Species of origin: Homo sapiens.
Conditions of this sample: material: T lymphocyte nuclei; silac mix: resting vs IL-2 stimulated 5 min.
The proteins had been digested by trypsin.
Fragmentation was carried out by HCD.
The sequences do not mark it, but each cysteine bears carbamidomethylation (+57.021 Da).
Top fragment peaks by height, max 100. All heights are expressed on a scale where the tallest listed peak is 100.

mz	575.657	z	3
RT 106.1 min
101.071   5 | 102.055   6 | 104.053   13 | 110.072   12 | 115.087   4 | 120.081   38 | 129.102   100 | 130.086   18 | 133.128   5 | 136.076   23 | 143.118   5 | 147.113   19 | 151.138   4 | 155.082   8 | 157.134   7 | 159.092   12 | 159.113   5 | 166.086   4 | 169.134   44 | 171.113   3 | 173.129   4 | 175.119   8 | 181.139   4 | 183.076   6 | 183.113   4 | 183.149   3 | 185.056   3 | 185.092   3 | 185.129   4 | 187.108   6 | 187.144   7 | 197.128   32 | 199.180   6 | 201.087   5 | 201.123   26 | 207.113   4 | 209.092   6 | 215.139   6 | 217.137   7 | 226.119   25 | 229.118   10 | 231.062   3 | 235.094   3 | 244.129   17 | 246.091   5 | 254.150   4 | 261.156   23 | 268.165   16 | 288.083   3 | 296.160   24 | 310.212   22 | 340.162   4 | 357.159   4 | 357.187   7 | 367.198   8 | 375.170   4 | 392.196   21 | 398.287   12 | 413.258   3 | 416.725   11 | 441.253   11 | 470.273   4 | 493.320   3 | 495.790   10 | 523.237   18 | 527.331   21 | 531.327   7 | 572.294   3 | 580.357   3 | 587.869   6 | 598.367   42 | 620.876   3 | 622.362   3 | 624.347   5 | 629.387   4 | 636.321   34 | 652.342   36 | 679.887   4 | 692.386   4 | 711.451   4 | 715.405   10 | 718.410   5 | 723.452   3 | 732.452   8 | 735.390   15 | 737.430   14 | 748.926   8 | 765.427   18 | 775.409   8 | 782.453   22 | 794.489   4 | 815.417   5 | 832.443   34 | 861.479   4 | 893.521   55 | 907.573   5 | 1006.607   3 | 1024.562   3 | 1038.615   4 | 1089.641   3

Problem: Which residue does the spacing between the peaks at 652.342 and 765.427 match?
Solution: The step is 113.085; leucine or isoleucine (L/I) has residue mass 113.084 and matches it.

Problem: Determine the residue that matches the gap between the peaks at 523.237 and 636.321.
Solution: A difference of 113.084 is observed; it matches leucine or isoleucine (L/I), residue mass 113.084.

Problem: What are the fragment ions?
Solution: y1 +K (147.113); y2 +N (261.156); y3 +M (392.196); y4 +M (523.237); y5 +L (636.321); y6 +V (735.390); y7 +P (832.443); y7++ (416.725); y11++ (679.887); y12++ +A (715.405); b2 +[Gln->pyro-Glu]-QA (183.076); b3 +I (296.160); b4 +A (367.198); b6 +ER (652.342); b7 +I (765.427); b8 +K (893.521); b9++ +P (495.790); b10 +V (1089.641); y1-H2O (129.102); y1-NH3 (130.086); y2-NH3 (244.129); y3-NH3 (375.170); y7-NH3 (815.417); a2 (155.082); a3 (268.165); a6 (624.347); a7 (737.430); int(PVL) (310.212); int(AER) (357.187); int(RIK) (398.287); int(PVLM) (441.253); int(IAER) (470.273); int(ERIK) (527.331); int(PVLMM) (572.294); imm. Q (101.071); imm. E (102.055); imm. M (104.053)

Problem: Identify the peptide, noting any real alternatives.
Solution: [Gln->pyro-Glu]-QAIAERIKPVLMMNK [near certain]

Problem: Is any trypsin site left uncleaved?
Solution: Missed cleavage count: 1; located after R6.

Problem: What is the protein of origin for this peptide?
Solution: Elongation factor 2 (EEF2, P13639), residues 145 to 159.

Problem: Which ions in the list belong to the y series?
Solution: y1, y2, y3, y4, y5, y6, y7, y11 and y12.

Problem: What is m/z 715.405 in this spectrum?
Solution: m/z 715.405 is assigned as y12++, that is, the last 12 residues (AERIKPVLMMNK), charge 2+.